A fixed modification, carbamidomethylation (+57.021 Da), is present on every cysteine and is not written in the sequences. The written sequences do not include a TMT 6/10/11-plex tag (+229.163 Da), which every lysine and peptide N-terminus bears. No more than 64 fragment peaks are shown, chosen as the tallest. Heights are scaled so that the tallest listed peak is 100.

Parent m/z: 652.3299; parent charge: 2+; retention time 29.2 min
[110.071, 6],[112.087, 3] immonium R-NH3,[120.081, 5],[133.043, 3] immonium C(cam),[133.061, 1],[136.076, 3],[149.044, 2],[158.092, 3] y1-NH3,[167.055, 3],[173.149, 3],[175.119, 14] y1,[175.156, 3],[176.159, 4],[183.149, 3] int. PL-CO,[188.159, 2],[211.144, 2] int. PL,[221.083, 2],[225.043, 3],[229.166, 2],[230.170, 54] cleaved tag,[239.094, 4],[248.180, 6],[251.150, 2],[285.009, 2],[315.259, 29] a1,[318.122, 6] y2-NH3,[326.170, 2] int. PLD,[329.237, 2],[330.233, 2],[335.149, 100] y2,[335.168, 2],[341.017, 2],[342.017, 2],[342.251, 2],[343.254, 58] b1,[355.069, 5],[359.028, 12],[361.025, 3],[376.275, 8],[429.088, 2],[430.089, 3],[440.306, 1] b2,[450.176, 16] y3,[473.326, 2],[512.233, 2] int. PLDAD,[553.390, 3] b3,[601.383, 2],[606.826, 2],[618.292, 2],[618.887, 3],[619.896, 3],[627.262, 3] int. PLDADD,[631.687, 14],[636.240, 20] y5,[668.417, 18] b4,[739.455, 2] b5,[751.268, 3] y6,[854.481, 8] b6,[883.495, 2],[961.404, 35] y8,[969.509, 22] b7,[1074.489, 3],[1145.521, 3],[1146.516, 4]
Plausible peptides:
1. LPLDADDCR: confident, 99%
Elemental formula: C51[13C]4H91N14[15N]O19S
Precursor error: +0.9 ppm
Intensity explained: 76%
Neutral mass: 1302.645 Da

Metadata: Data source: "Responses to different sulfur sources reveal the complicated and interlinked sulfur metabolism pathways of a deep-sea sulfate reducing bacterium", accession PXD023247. organism=Oceanidesulfovibrio marinus. Experimental condition: run type: fraction series; strain: CS1; material: cells. The peptides result from digestion with trypsin. Instrument: Q Exactive Plus, HCD.